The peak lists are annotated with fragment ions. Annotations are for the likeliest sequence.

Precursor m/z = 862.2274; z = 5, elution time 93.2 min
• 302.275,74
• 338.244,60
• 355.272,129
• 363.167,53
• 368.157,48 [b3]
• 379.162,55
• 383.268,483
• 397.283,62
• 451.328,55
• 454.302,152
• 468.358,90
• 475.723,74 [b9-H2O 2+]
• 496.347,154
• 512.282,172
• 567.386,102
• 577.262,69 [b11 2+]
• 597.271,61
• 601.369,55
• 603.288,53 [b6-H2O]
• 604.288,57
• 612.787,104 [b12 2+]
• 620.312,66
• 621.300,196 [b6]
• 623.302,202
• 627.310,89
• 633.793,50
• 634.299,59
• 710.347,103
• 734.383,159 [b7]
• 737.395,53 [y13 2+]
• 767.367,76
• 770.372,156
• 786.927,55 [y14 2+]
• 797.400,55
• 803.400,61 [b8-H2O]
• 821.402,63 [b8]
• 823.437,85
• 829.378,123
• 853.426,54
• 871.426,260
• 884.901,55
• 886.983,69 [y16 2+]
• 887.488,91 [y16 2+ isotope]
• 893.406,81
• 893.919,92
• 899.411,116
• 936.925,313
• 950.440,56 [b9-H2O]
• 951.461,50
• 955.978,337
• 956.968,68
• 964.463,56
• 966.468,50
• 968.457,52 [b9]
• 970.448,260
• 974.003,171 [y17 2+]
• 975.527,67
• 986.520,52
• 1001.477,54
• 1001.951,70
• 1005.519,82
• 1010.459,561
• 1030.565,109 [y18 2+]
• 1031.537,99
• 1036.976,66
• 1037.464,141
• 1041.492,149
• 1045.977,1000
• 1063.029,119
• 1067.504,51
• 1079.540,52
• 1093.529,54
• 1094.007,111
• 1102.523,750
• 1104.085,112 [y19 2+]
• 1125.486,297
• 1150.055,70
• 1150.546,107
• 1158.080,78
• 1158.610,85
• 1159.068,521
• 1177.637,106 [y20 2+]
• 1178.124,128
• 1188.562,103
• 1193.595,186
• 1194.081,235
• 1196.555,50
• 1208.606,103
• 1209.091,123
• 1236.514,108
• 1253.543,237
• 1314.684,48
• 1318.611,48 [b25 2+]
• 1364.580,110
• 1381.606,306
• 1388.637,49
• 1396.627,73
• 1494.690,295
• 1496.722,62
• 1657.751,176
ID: HTEPGVLSM[Oxidation]ANAGANTNGSQFFLC[Propionamide]TVVTSWLDGKHVVFGK
Match confidence: low
Measured neutral mass: 4306.101 Da

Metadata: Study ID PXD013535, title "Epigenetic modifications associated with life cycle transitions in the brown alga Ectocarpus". The sample derives from Ectocarpus siliculosus. Experimental condition: strain: Ec32; material: histones from isolated nuclei; extract: acid-extracted histones, SDS-PAGE gel band, protease digest. Proteolysis: trypsin. Mass spectrometer Q Exactive HF-X, fragmentation HCD.